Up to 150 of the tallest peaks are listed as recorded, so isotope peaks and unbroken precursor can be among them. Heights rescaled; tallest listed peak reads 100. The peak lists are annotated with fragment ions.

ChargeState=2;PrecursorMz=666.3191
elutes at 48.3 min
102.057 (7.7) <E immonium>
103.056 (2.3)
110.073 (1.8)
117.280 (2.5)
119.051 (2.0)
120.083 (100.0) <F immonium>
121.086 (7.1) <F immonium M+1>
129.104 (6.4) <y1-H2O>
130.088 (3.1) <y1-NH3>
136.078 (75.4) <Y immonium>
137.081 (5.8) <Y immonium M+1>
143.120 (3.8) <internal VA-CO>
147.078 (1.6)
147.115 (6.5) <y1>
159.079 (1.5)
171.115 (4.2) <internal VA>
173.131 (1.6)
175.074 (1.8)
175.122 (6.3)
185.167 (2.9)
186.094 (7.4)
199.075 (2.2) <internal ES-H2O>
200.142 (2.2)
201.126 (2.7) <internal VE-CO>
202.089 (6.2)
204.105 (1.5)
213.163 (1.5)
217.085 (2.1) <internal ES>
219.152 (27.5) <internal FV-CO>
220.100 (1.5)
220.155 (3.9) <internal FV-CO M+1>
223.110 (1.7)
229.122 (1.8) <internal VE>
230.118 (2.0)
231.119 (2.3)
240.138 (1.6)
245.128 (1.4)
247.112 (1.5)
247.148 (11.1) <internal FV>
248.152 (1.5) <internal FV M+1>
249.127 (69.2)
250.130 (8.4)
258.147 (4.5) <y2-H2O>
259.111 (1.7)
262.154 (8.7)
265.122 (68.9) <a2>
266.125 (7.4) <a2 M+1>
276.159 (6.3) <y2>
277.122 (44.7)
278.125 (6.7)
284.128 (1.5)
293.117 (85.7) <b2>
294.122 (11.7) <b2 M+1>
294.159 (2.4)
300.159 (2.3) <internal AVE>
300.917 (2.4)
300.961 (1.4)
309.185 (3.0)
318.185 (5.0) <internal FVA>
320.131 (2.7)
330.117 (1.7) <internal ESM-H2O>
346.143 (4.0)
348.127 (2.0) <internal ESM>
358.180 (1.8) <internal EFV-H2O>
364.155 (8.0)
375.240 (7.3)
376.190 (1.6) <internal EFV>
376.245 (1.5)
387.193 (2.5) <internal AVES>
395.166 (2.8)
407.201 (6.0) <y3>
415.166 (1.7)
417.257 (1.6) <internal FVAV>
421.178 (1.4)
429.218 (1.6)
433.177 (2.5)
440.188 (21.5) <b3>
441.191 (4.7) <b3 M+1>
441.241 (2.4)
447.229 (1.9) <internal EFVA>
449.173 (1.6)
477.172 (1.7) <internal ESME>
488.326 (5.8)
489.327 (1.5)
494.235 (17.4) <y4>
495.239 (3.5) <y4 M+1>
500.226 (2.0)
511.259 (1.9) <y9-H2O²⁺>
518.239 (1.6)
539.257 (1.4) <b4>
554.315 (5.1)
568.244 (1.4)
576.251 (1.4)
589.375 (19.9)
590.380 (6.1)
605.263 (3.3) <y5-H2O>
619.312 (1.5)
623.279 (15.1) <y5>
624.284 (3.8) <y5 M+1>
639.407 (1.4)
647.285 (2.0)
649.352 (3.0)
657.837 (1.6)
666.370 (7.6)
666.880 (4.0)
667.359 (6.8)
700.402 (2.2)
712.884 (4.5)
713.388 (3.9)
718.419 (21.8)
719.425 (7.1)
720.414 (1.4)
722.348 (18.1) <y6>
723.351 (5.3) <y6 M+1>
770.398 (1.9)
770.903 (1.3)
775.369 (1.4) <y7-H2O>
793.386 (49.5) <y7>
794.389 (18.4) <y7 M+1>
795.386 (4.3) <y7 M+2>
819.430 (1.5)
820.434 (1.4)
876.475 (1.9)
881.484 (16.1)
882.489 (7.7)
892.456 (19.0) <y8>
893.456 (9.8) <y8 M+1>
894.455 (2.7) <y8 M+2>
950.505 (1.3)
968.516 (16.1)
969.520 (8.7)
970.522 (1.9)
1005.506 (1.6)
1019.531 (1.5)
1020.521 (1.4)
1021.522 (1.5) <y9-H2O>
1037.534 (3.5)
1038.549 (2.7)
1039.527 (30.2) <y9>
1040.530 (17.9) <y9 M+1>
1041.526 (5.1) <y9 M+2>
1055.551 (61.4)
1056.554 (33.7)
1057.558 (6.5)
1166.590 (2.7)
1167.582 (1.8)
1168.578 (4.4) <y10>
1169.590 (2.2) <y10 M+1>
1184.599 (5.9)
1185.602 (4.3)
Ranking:
1. YEFVAVESMEK 0.90
Share of listed intensity explained: 58%; Backbone bonds with an ion: 10 of 10; Protein: Peptidase T (pepT, A0A2R8A0R2); Species: Carnobacterium divergens; Measured neutral mass: 1330.624 Da; Order not shown by the fragments: none
Probable second peptide in the scan: FESSYETLLSR, 2+, precursor 666.34. Ions: 175.122 = y1, 262.154 = y2, 277.122 = b2, 364.155 = b3, 375.240 = y3, 488.326 = y4, 589.375 = y5, 718.419 = y6, 881.484 = y7, 968.516 = y8, 1055.551 = y9, 1184.599 = y10

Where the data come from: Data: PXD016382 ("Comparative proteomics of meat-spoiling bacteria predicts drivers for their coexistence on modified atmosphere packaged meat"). Sample details: material: bacterial cells; medium: meat simulation medium; time: exponential growth phase. Digest: trypsin. Fragment spectra were generated by HCD and measured on Q Exactive HF-X.